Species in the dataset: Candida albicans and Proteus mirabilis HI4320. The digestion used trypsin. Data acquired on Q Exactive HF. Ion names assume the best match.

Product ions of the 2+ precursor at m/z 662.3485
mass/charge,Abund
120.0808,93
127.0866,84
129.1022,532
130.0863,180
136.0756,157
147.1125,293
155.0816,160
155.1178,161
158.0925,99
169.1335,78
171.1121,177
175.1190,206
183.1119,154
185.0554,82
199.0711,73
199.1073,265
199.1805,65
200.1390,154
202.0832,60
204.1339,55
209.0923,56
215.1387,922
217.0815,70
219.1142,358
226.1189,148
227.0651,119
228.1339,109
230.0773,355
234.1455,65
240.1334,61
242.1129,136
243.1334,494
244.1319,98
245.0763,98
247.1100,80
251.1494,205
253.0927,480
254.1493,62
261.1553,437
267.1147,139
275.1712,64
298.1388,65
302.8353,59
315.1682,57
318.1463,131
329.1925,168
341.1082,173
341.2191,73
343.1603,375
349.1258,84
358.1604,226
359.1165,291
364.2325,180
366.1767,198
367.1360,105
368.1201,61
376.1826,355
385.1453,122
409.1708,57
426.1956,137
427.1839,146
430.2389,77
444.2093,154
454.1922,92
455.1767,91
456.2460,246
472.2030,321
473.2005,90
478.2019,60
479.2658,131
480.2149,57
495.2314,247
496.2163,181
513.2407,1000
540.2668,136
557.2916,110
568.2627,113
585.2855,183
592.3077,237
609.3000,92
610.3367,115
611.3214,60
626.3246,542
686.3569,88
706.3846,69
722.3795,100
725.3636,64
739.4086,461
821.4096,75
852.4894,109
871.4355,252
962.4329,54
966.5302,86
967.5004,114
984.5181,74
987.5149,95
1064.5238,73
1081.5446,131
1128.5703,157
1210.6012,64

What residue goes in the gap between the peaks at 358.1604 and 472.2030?
The spacing of 114.0426 matches asparagine (N), whose residue mass is 114.0429.

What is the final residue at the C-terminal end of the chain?
The residue is lysine (K).

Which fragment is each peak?
ion	m/z
y(1)	147.1125
y(2)	261.1553
y(3)	376.1826
y(4)	513.2407
y(5)	626.3246
y(6)	739.4086
y(7)	852.4894
y(8)	966.5302
y(10)	1210.6012
b(2)	243.1334
b(3)	358.1604
b(4)	472.2030
b(5)	585.2855
y(1)-18	129.1022
y(1)-17	130.0863
y(2)-17	244.1319
y(4)-18	495.2314
y(4)-17	496.2163
y(5)-17	609.3000
y(6)-17	722.3795
b(4)-18	454.1922
b(4)-17	455.1767
b(5)-17	568.2627
a(2)	215.1387
a(4)	444.2093
a(5)	557.2916
int. NI-28	200.1390
int. DN-28	202.0832
int. ED-28	217.0815
int. ED-18	227.0651
int. NI	228.1339
int. DN	230.0773
int. ED	245.0763
int. IH	251.1494
int. HD	253.0927
int. EDN-18	341.1082
int. NII	341.2191
int. DNI	343.1603
int. EDN	359.1165
int. IIH	364.2325
int. IHD	366.1767
int. HDN	367.1360
int. DNII	456.2460

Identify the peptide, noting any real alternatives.
IEDNIIIHDNK - 99%

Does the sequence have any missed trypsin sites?
None were missed.

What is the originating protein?
Xaa-Pro dipeptidase (pepQ, B4EWE3, Proteus mirabilis), residues 423 to 433.